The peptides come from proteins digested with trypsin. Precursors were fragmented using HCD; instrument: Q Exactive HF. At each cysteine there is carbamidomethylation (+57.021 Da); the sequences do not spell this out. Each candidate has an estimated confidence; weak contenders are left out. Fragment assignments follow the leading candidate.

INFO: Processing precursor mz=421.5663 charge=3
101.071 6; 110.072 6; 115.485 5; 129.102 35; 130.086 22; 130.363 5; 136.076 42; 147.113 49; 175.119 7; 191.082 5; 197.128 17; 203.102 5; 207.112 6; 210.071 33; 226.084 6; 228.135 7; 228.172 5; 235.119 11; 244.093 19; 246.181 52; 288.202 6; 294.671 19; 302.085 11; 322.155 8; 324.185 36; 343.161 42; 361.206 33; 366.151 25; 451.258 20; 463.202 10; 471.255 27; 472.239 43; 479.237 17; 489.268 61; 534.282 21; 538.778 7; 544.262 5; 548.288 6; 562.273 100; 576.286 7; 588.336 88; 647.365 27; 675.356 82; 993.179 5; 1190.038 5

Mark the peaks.
y(1) 147.11, y(2) 246.18, y(3) 361.21, y(4) 489.27, y(5) 588.34, y(5)²⁺ 294.67, b(2) 197.13, b(7) 562.27, b(8) 675.36, y(1)-H2O 129.10, y(1)-NH3 130.09, y(2)-H2O 228.17, y(4)-H2O 471.26, y(4)-NH3 472.24, b(7)-H2O 544.26, a(7) 534.28, a(8) 647.37, internal-VQ 228.14, internal-PH 235.12, internal-QD 244.09, internal-VQD 343.16, internal-PHGGGG 463.20, Imm-Q 101.07, Imm-H 110.07

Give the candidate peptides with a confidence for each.
VPHGGGGIVQDVK [firm, 99%]

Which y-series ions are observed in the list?
y1, y2, y3, y4 and y5.

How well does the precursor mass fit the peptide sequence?
The error is -0.6 ppm, given a calculated m/z of 421.5666.